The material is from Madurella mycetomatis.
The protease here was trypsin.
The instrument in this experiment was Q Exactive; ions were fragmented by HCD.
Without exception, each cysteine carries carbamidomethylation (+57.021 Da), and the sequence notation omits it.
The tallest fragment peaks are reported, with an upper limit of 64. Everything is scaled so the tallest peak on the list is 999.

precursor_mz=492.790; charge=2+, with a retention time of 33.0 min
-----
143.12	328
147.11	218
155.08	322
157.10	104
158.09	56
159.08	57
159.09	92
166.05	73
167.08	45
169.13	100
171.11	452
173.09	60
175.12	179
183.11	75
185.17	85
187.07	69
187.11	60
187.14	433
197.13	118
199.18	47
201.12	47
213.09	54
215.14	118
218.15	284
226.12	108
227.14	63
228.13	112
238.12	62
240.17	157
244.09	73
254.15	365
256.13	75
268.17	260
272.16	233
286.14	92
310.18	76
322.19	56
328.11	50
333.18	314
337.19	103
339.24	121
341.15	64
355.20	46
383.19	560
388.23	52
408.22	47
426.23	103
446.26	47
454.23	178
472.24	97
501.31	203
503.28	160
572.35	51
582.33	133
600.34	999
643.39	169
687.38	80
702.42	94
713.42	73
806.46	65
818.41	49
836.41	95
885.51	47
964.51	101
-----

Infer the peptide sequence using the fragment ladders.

Precursor record: m/z 492.790 | charge 2+ | neutral mass 983.565 Da.

y ladder, starting at 19.018 for water plus a proton, read from the C-terminus:
y1 147.11: +128.09 = K
y2 218.15: +71.04 = A
y3 333.18: +115.03 = D
y4 446.26: +113.08 = L/I
y5 503.28: +57.02 = G
y6 600.34: +97.06 = P
y7 713.42: +113.08 = L/I
y9 885.51: +172.09 = perhaps A + T (order unknown)
Step from the last y ion to MH+: 99.06 = V

From a start of one proton (1.007), the b ions read from the N-terminal end:
b2 171.11: +170.10 = perhaps A + V, or G + L/I (order unknown)
b3 272.16: +101.05 = T

The complement of y 885.51 lies 71.04 from b 171.11: A

Assigned peptide VATLPGIDAK, theoretical mass 983.565 Da. The masses do not tell L from I, so that choice is not read from the ladders.

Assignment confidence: very high
Assigned peaks:
ion	m/z
a2	143.12
y1	147.11
b2	171.11
y2-17	201.12
y2	218.15
b3-18	254.15
int. LPG	268.17
b3	272.16
int. GID	286.14
y3	333.18
int. PGID	383.19
y4	446.26
int. PGIDA	454.23
y5	503.28
y6-18	582.33
y6	600.34
y7	713.42
y9	885.51